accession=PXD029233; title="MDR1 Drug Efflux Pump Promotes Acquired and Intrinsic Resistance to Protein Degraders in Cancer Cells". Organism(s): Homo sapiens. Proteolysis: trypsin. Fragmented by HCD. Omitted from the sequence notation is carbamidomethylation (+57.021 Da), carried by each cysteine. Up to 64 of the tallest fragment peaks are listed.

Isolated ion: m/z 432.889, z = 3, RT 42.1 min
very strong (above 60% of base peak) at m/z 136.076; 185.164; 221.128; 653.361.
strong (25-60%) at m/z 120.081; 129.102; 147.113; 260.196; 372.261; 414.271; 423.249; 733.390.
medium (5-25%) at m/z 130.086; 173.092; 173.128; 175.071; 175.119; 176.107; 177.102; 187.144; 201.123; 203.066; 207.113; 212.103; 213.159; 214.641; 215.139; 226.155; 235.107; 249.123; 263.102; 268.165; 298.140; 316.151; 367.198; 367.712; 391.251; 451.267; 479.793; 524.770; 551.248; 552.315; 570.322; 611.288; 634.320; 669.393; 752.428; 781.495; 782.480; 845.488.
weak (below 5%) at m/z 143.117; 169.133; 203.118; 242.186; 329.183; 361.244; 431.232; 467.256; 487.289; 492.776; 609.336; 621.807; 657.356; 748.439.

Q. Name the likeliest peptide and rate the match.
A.
1) TFDSIVM[+15.9949]DPKK - 99%

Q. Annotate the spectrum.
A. 147.113 is y1 +K; 372.261 is y3 +PK; 487.289 is y4 +D; 634.320 is y5 +M[+15.9949]; 733.390 is y6 +V; 367.198 is y6++; 467.256 is y8++ +SI; 524.770 is y9++ +D; 249.123 is b2 +TF; 129.102 is y1-H2O; 130.086 is y1-NH3; 570.322 is y5-CH4SO; 669.393 is y6-CH4SO; 782.480 is y7-CH4SO; 221.128 is a2; 298.140 is internal DSI-H2O; 316.151 is internal DSI; 120.081 is Imm-F

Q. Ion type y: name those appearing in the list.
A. y1, y3, y4, y5, y6, y8 and y9.

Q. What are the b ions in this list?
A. b2.

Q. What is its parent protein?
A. Protein disulfide-isomerase A4 (PDIA4, P13667), residues 534 to 544.